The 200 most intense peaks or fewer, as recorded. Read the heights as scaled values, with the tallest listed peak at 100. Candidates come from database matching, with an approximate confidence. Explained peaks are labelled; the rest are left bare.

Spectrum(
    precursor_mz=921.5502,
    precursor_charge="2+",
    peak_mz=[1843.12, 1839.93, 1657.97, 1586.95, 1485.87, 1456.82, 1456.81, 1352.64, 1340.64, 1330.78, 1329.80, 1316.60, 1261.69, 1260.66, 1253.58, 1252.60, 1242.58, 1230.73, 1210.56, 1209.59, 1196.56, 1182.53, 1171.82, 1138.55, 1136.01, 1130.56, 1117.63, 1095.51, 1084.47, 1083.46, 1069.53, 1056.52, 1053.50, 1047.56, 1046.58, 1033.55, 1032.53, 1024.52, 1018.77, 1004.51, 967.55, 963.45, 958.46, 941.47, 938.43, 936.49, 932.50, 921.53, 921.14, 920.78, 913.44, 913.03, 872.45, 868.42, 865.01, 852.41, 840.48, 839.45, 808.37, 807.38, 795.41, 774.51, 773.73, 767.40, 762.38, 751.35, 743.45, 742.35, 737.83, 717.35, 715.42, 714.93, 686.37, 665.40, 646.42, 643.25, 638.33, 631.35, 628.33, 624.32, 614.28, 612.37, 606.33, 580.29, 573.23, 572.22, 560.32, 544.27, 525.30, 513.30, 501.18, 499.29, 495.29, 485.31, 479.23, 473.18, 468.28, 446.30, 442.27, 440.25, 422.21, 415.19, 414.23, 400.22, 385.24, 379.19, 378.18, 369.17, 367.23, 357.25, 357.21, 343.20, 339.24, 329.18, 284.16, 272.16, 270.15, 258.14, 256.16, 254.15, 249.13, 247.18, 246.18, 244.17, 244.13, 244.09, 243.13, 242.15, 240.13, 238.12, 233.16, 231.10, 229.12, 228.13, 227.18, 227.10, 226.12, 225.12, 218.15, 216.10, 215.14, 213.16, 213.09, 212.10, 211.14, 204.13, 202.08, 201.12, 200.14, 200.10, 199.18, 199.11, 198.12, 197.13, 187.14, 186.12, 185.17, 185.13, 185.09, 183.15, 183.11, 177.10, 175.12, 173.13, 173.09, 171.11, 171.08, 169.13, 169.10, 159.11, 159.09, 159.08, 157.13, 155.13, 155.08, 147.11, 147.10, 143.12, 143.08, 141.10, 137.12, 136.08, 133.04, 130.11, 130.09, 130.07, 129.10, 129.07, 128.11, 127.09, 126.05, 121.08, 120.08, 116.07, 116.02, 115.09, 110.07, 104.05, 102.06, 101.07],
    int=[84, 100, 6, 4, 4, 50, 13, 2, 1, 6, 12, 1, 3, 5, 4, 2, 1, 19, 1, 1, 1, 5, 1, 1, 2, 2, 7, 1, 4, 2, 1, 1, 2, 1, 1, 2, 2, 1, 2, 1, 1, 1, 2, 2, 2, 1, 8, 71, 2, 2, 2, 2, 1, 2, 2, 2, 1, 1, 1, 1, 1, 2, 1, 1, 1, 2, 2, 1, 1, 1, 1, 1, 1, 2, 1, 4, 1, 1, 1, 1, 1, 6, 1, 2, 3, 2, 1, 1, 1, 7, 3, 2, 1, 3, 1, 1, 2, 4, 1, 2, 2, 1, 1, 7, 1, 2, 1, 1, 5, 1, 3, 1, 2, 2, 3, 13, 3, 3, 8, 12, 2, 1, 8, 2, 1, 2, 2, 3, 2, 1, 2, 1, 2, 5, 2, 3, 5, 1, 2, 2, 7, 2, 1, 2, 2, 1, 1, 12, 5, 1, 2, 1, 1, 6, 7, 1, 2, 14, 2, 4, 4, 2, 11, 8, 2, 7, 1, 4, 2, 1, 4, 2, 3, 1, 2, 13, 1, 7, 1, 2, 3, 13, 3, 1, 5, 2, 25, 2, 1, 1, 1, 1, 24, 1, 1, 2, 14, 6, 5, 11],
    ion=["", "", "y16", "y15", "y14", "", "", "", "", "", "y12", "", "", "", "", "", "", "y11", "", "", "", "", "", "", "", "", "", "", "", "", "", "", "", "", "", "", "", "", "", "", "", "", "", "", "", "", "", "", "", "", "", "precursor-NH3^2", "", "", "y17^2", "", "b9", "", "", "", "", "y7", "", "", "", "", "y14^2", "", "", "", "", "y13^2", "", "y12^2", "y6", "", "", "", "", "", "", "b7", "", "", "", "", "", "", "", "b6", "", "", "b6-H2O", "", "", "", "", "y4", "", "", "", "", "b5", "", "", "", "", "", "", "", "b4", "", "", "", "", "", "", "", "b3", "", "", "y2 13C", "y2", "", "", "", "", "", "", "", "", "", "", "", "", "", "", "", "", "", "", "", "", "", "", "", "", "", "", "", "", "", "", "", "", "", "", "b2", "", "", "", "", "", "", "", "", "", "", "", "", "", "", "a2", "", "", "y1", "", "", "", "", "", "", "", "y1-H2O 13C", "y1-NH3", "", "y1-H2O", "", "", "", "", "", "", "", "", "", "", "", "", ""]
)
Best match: IAATGVVLDLDKSITVVK
Confidence: 99%
Modifications: none | Share of listed intensity explained: 17% | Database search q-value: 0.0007 | Observed mass: 1841.086 Da | Order taken from the database: L8-D9, L10-D11, S13-I14, T15-V16

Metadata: Organism: Gallus gallus. Sample details: material: mitotic chromosome scaffold; silac mix: SMC2 on versus SMC2 off. The proteins were cleaved with trypsin. Acquisition was done on LTQ Orbitrap Velos.